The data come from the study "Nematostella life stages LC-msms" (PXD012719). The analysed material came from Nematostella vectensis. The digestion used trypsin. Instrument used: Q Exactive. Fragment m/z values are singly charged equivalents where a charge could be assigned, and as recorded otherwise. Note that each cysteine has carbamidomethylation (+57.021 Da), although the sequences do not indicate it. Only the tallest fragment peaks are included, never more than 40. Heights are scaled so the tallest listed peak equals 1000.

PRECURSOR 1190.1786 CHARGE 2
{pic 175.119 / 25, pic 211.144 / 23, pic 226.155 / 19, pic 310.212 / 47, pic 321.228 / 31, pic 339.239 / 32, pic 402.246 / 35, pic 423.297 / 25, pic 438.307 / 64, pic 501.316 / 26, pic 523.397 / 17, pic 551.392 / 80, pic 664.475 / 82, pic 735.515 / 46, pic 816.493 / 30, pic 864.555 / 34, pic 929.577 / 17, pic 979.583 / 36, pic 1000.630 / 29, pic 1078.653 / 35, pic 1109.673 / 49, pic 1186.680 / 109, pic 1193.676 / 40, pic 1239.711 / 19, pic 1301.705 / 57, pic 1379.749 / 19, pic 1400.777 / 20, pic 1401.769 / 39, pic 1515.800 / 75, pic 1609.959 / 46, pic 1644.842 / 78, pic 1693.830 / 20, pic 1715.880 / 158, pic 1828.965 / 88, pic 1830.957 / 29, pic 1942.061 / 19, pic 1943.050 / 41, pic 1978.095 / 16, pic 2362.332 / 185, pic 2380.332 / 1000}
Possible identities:
1) KPLVIIAEDVDGEALTTLVLNR (99%)
PTMs: none | Formula: C106H183N27O34 | Cleavages seen: 16 of 21 | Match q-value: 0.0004 | Source protein: Heat shock protein 60 (NEMVEDRAFT_v1g178049, A7RHS7) | Location: 279-300 | Neutral mass: 2378.343 Da
Ions assigned: y1 = 175.12, int. PL = 211.14, b2 = 226.16, int. PLV = 310.21, b3-H2O = 321.23, b3 = 339.24, y3 = 402.25, int. PLVI = 423.30, b4 = 438.31, y4 = 501.32, a5 = 523.40, b5 = 551.39, b6 = 664.48, b7 = 735.52, y7 = 816.49, b8 = 864.56, y8 = 929.58, b9 = 979.58, b10 = 1078.65, y11 = 1186.68, b11 = 1193.68, y12 = 1301.71, b13 = 1379.75, y13 = 1400.78, y14 = 1515.80, y15 = 1644.84, y16 = 1715.88, y17 = 1828.97, y18 = 1942.06, y18 isotope = 1943.05, b19 = 1978.10